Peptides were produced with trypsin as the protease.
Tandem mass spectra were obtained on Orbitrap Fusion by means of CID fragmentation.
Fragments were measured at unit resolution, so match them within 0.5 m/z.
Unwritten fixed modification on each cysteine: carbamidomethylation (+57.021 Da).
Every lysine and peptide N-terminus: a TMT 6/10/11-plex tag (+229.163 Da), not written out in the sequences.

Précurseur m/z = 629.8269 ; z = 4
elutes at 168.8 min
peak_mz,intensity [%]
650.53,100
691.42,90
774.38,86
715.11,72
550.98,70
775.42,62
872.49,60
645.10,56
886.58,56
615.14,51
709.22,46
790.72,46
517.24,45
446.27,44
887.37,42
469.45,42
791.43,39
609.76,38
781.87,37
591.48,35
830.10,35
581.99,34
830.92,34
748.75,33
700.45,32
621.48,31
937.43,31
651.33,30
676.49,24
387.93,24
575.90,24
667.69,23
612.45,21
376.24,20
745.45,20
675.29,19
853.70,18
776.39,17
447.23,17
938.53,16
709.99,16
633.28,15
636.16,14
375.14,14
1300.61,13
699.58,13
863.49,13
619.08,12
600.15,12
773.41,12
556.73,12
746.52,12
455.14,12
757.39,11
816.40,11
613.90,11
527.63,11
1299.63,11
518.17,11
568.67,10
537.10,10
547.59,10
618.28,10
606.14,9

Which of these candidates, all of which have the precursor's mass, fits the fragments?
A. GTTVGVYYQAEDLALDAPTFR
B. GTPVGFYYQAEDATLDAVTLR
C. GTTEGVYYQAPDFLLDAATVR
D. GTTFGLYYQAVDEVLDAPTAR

Select C (GTTEGVYYQAPDFLLDAATVR). b and y ion matches: 4 for A, 2 for B, 14 for C and 3 for D.

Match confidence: high
Identified fragments:
y3 +TVR 375.14
y4 +A 446.27
y5 +A 517.24
y7 +LD 745.45
y11++ 609.76
y12++ +A 645.10
y13++ +Q 709.22
y14++ +Y 790.72
b4 618.28
b5 +G 675.29
b6 +V 774.38
b7 +Y 937.43
b10 +YQA 1299.63
b10++ 650.53
b13++ +PDF 830.10
b14++ +L 886.58
y4 iso1 447.23
y5 iso1 518.17
y7 iso1 746.52
b7 iso1 938.53